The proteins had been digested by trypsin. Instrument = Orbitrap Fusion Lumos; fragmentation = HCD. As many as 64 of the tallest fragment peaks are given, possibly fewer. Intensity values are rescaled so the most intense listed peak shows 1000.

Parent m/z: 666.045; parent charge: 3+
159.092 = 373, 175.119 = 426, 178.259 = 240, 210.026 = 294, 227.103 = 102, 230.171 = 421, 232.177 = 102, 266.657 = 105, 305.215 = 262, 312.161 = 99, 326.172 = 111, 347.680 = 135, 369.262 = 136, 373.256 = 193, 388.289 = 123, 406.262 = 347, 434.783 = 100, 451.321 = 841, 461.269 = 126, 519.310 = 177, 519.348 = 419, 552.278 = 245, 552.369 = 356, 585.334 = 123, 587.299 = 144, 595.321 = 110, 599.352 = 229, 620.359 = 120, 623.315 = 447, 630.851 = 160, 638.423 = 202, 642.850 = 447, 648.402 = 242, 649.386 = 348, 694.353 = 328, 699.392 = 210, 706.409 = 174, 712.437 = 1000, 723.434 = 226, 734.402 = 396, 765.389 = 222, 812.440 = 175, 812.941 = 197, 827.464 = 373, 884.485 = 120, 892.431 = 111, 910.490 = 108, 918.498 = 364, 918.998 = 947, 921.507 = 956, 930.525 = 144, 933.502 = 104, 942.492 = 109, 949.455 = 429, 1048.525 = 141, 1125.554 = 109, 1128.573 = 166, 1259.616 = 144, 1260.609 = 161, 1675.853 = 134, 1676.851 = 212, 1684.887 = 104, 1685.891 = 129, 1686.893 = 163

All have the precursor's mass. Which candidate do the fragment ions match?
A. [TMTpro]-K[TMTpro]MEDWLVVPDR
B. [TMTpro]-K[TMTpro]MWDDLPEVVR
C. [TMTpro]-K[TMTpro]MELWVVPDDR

Answer: B

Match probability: 0.99
What each peak is:
mz,ion
175.119,y1
373.256,y3
599.352,y5
712.437,y6
827.464,y7
942.492,y8
1128.573,y9
1259.616,y10
369.262,b1^2+
434.783,b2^2+
585.334,b4^2+
642.850,b5^2+
699.392,b6^2+
812.440,b8^2+
519.310,b3-NH3^2+
326.172,int. DLP
159.092,imm. W
305.215,cleaved tag
812.941,b8^2+ isotope
1260.609,y10 isotope
Probably co-isolated: [TMTpro]-DVTNLTVGGFTPMSPR (3+), giving y5 587.299, b3 620.359, b4 734.402, y8 892.431, y9 949.455, y10 1048.525